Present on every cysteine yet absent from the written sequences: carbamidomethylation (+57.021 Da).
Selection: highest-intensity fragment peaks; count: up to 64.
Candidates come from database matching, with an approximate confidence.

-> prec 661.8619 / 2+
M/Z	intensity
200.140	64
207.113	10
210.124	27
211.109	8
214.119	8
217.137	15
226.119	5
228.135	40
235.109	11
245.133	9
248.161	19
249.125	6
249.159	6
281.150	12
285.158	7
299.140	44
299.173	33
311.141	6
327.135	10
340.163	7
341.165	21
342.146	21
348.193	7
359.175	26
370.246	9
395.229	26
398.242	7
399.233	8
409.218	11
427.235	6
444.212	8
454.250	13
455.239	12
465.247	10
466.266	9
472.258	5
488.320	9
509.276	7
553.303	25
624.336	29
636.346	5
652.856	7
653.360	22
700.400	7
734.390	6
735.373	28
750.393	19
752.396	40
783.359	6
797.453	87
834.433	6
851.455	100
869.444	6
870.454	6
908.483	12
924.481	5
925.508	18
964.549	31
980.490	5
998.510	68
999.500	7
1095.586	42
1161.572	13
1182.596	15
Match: QVMIVQASAFTK 99%
Theoretical neutral mass: 1321.7064 Da | Mass error: +2.1 ppm | Cleavages seen: 9 of 11 | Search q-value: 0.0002
Matched peaks: 200.140 [a2] | 1095.586 [y10] | 228.135 [b2] | 752.396 [y7] | 299.173 [internal VQA] | 964.549 [y9] | 624.336 [y6] | 735.373 [y7-17] | 210.124 [b2-18] | 395.229 [y3] | 359.175 [b3] | 553.303 [y5] | 342.146 [b3-17] | 341.165 [b3-18] | 248.161 [y2] | 217.137 [internal MI-28] | 454.250 [b4-18] | 466.266 [y4] | 245.133 [internal MI] | 211.109 [b2-17] | 652.856 [p-18(2+)] | 249.125 [internal FT] | 734.390 [y7-18] | 834.433 [y8-17] | 472.258 [b4]

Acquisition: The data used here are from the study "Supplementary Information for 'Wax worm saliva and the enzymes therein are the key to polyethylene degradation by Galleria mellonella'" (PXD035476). This sample is of Galleria mellonella origin. Recorded for this sample: material: saliva; time: larva; medium: beeswax. For digestion, trypsin was used. Source instrument: Q Exactive HF.